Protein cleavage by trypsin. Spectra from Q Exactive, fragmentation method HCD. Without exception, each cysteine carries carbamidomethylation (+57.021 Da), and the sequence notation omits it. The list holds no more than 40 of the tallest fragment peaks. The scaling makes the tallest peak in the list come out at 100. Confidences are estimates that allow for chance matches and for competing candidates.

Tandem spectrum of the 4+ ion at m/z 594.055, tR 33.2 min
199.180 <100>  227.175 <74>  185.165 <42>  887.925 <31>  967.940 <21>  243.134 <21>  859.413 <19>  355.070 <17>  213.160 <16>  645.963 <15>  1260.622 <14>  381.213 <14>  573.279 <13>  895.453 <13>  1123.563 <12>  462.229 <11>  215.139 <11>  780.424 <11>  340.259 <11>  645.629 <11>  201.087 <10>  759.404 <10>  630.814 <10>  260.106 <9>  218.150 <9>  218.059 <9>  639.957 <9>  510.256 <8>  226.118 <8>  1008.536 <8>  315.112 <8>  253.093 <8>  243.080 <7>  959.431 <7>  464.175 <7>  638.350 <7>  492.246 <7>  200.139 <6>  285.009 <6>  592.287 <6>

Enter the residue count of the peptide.
21 residues.

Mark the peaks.
- internal IV-CO, 185.165
- a2, 199.180
- y2-H2O, 200.139
- internal IV, 213.160
- internal CG, 218.059
- y2, 218.150
- b2, 227.175
- internal HD, 253.093
- internal VC, 260.106
- internal CGP, 315.112
- b3, 340.259
- y3, 381.213
- y4-H2O, 492.246
- y4, 510.256
- y15^3, 573.279
- y16^3, 592.287
- y11^2, 630.814
- y5, 638.350
- y17^3, 645.629
- y17^3 isotope, 645.963
- y7, 780.424
- y15^2, 859.413
- y16^2, 887.925
- y8, 895.453
- y17-NH3^2, 959.431
- y17^2, 967.940
- y9, 1008.536
- y10, 1123.563
- y11, 1260.622

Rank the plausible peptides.
LLIVCGPCSIHDIDAAKEYAK
Confidence in the match: confident, 99%